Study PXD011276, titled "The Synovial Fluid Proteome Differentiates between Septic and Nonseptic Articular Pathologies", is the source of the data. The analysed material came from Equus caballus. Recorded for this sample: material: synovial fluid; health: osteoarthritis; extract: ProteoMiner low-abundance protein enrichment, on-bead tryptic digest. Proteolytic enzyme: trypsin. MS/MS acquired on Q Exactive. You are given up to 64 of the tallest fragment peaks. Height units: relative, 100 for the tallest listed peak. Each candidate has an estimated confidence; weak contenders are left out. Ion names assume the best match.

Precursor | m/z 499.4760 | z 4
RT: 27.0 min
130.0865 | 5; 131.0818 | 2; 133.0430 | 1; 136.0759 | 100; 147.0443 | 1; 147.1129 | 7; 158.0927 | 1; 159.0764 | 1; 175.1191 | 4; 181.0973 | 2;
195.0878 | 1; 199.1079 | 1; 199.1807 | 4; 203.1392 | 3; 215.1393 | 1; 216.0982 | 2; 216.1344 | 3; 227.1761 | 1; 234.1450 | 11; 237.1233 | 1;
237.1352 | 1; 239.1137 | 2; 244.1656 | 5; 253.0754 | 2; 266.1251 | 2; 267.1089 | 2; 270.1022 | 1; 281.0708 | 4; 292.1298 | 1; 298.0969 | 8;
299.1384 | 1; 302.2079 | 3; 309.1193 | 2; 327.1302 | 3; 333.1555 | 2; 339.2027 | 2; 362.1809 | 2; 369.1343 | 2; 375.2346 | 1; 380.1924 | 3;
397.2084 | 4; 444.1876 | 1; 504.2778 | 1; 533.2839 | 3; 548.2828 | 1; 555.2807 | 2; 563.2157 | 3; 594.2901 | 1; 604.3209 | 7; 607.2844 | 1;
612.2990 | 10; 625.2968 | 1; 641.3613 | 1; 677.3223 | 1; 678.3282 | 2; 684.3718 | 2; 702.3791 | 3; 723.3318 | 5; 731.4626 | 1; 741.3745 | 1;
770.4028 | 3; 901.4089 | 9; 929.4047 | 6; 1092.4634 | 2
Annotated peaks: 130.09: y1-NH3, 131.08: internal-GT-CO, 136.08: Y immonium, 147.11: y1, 159.08: internal-GT, 195.09: internal-GH, 199.11: y3^2, 216.10: internal-GGT, 216.13: y2-H2O, 234.15: y2, 253.08: a2, 266.13: internal-HAG, 281.07: b2, 292.13: internal-YQ, 397.21: y3, 555.28: y5, 594.29: y6-H2O, 612.30: y6, 723.33: y7-NH3, 901.41: a9, 929.40: b9, 1092.46: b10
Assignment: C[+39.9949]HAGHLNGVYYQGGTYSK [35%]; else something else [65%]
Neutral mass: 1993.875 Da